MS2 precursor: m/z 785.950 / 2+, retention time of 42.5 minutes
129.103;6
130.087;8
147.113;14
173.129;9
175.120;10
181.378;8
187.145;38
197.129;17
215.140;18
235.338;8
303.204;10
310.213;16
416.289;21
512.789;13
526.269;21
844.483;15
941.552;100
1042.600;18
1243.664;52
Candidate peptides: {"ITISNTPTNNVIGVK": "99%"}
Modified residues: none; Molecular formula: C68H119N19O23; Intensity explained: 86%; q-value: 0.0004; Source protein: Small heat shock protein hspL (hspL, Q55GH8); Position in protein: 109-123
Marked peaks:
m/z 129.103: y1-H2O
m/z 130.087: y1-NH3
m/z 147.113: y1
m/z 187.145: a2
m/z 197.129: b2-H2O
m/z 215.140: b2
m/z 303.204: y3
m/z 310.213: b3-H2O
m/z 416.289: y4
m/z 512.789: y10-H2O++
m/z 844.483: y8
m/z 941.552: y9
m/z 1042.600: y10
m/z 1243.664: y12

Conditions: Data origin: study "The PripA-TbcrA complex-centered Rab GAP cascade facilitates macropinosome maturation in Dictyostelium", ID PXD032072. Taxon: Dictyostelium discoideum. The study identifies the PripA-TbcrA complex acting as a Rab GAP cascade during macropinosome maturation in Dictyostelium. Proteins bound to PripA-GFP were pulled down with anti-GFP beads, separated by SDS-PAGE, and each lane was cut into three slices for LC-MS/MS. The proteins had been digested by trypsin. Mass spectrometer Q Exactive, fragmentation HCD.